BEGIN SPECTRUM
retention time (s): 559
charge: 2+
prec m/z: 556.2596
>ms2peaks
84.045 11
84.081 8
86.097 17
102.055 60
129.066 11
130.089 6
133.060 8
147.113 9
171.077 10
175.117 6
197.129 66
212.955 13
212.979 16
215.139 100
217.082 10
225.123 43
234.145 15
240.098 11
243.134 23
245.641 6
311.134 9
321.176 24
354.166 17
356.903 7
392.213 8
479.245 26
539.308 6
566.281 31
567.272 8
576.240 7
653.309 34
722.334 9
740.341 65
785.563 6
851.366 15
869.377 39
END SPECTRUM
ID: ELESSSSASSK, probability 99%
Modified residues: none | Molecular formula: C43H74N12O22 | Calculated monoisotopic mass: 1110.5041 Da | Precursor error: +0.5 ppm | Share of listed intensity explained: 75% | Protein: Conserved oligomeric Golgi complex subunit 1 (COG1, E1BK29)
Fragment annotation: {"84.05": "imm(E-18)", "84.08": "imm(K-17)", "86.10": "imm(L/I)", "102.06": "a1", "130.09": "y1-17", "147.11": "y1", "215.14": "a2", "217.08": "int(ES)", "225.12": "b2-18", "234.15": "y2", "243.13": "b2", "321.18": "y3", "354.17": "b3-18", "392.21": "y4", "479.25": "y5", "566.28": "y6", "653.31": "y7", "722.33": "y8-18", "740.34": "y8", "851.37": "y9-18", "869.38": "y9"}

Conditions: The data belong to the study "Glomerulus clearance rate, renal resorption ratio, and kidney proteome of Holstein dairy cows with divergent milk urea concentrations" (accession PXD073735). Species of origin: Bos taurus. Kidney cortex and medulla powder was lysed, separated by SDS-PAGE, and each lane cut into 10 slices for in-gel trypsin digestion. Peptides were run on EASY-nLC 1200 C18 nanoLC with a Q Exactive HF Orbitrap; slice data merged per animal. Recorded for this sample: strain: German Holstein; material: kidney cortex and medulla; medium: total mixed ration, 15% crude protein. For digestion, trypsin was used. Spectrometer: Q Exactive HF.